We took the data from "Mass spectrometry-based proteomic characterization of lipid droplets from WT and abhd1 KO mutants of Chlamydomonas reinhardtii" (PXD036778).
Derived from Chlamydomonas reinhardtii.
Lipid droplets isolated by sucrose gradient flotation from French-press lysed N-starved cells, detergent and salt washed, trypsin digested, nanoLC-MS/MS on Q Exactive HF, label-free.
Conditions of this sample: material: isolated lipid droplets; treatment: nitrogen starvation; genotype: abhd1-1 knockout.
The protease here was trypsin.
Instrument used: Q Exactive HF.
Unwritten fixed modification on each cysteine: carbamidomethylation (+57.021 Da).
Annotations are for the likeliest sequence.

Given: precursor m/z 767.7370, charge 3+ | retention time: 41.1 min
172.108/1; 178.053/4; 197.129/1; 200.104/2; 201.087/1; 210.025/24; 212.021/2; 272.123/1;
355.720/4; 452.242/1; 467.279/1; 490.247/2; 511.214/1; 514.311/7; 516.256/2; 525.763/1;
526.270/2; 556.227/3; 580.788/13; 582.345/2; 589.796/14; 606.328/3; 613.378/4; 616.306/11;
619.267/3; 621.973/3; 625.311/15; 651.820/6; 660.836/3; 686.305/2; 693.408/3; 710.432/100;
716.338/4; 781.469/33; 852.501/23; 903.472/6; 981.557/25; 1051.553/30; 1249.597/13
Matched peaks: y5 (514.311), y6 (613.378), y7 (710.432), y7++ (355.720), y8 (781.469), y9 (852.501), y10 (981.557), y21++ (1051.553), b2 (200.104), b11++ (589.796), b12++ (625.311), b13++ (660.836), y7-NH3 (693.408), b6-NH3 (606.328), b9-NH3 (903.472), b9-NH3++ (452.242), b11-H2O++ (580.788), b12-H2O++ (616.306), b13-H2O++ (651.820), b14-H2O++ (716.338), a2 (172.108), int. PV (197.129), int. AE (201.087), int. EAA (272.123), int. PAEEE (556.227)
Sequence: QAPVRAPAEEEAAEAAPVGGRPK 0.90
Modifications: none
Monoisotopic mass: 2300.1873 Da
Explained intensity: 83%
Protein match: Seipin (CHLRE_17g723850v5, A0A2K3CQH2)
Precursor neutral mass: 2300.189 Da